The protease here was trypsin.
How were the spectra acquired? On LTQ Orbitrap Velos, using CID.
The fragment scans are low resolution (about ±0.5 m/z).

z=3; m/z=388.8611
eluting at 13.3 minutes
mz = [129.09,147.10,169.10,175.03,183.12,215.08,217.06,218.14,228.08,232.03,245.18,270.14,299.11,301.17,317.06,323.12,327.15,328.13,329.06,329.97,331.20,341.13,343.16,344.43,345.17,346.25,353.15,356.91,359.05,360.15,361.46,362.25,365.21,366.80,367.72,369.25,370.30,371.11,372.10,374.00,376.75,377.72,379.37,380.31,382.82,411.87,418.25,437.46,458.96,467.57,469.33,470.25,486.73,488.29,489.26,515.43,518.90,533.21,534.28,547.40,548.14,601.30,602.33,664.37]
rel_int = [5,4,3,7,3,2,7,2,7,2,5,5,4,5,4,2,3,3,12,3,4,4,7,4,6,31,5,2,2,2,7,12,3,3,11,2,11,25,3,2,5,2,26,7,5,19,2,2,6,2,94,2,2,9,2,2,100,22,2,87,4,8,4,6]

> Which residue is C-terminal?
That is arginine (R).

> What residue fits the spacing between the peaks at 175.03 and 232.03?
Here the gap is 57.00, a match for glycine (G) with its residue mass of 57.02.

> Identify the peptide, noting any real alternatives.
AGVDVSM(+15.99)KEGR, probability 99%

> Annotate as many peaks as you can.
y1+: 175.03
y2+: 232.03
y6++: 362.25
y7++: 411.87
y8++: 469.33
y9++: 518.90
y9+++: 346.25
y10++: 547.40
b2+: 129.09
b3+: 228.08

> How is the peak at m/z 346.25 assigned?
The m/z 346.25 peak is y9+++, meaning the last 9 residues (VDVSMKEGR), charge 3+.

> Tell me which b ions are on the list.
b2 and b3.